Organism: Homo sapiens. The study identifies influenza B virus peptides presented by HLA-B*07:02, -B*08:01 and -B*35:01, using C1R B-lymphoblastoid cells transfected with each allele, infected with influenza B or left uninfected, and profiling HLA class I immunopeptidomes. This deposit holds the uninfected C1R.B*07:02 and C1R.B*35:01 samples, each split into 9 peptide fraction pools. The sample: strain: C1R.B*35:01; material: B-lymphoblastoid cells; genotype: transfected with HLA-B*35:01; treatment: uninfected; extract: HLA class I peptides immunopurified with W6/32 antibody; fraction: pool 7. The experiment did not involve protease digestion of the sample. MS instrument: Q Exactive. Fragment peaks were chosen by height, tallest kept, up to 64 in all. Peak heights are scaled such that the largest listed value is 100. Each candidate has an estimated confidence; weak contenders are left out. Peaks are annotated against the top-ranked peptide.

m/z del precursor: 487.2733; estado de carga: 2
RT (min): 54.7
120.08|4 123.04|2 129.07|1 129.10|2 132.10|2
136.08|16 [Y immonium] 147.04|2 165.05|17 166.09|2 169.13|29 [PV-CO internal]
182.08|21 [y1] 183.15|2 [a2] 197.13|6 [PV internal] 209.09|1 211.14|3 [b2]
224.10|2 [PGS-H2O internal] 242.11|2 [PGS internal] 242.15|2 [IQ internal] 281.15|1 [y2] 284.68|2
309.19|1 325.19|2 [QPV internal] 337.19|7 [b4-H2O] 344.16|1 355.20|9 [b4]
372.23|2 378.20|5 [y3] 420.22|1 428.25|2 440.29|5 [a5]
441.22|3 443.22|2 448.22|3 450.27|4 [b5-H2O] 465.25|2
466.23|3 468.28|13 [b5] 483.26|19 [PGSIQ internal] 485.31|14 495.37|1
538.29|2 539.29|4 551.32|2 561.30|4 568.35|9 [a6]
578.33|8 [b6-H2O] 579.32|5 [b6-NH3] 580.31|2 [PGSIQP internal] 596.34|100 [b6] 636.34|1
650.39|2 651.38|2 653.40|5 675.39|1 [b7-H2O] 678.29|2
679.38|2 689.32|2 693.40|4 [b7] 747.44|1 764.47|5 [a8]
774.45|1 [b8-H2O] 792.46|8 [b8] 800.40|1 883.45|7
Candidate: LPGSIQPVY, probability 0.98
PTMs: none
Formula: C46H72N10O13
Theoretical neutral mass: 972.5280 Da
Explained intensity: 74%
Cleavages seen: 6 of 8
From protein: TBC1 domain family member 22B (TBC1D22B, Q9NU19)
Location: 16-24
Species: Homo sapiens
Neutral mass: 972.532 Da